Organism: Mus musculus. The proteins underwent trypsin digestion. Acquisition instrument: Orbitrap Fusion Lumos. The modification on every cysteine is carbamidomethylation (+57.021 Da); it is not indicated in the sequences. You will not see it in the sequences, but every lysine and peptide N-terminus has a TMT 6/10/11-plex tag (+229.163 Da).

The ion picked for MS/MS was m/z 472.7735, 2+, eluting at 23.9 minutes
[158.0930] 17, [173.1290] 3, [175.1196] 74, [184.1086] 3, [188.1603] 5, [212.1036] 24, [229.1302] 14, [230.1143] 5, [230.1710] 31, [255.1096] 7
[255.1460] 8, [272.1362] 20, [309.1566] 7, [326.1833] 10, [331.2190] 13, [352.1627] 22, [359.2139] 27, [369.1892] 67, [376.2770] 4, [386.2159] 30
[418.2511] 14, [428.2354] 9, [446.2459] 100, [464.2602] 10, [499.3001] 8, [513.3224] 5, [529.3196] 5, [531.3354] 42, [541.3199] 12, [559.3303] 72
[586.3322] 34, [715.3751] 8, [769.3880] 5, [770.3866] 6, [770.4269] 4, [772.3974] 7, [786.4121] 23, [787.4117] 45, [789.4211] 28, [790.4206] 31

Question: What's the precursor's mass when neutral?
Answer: 943.532 Da, i.e. (m/z − 1.00728) × 2.

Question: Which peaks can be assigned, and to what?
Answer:
y1 175.1196
y4 386.2159
y5 499.3001
y6 586.3322
b1 359.2139
b2 446.2459
b3 559.3303
b6 770.4269
y1-NH3 158.0930
y3-NH3 272.1362
y4-NH3 369.1892
b2-H2O 428.2354
b3-H2O 541.3199
a1 331.2190
a2 418.2511
a3 531.3354
p-NH3(2+) 464.2602
internal PGG 212.1036
cleaved tag 230.1710

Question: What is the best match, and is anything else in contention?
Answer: {"ESLPGGR": "fairly confident"}

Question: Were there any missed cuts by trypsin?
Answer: No.

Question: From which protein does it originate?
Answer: TBC1 domain family member 5 (Tbc1d5, Q80XQ2), residues 567 to 573.

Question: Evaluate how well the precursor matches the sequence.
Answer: A theoretical m/z of 472.7718 puts the error at +3.7 ppm.

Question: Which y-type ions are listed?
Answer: y1, y4, y5 and y6.